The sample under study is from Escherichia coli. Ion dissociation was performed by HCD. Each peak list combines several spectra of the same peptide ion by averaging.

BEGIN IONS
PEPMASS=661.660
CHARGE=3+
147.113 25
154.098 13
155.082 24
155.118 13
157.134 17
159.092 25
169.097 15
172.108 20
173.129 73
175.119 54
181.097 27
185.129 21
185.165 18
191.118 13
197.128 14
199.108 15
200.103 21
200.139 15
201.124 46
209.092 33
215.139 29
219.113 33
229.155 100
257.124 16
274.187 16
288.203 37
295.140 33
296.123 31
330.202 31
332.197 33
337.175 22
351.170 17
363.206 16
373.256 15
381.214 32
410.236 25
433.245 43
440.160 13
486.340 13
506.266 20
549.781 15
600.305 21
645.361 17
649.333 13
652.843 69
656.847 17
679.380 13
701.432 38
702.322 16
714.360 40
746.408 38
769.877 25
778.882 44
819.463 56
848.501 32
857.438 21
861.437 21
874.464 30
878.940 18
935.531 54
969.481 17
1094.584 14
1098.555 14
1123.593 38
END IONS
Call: EPSLEDLTSHQTEVELR [almost certain, 99%]
Modified residues: none; Elemental formula: C83H135N23O33; Matched intensity: 28%; Stretches of unproven order: E1-P2, S3-L4, E13-E15
Ion assignments:
* 175.119 = y1
* 778.882 = y13^2+
* 714.360 = y12^2+
* 746.408 = y6
* 288.203 = y2
* 209.092 = b2-H2O
* 296.123 = b3-H2O
* 874.464 = y7
* 769.877 = y13-H2O^2+
* 600.305 = y10^2+
* 857.438 = y7-NH3
* 506.266 = y8^2+
* 878.940 = y15^2+
* 645.361 = y5
* 656.847 = y11^2+
* 549.781 = y9^2+
* 199.108 = a2
* 1098.555 = y9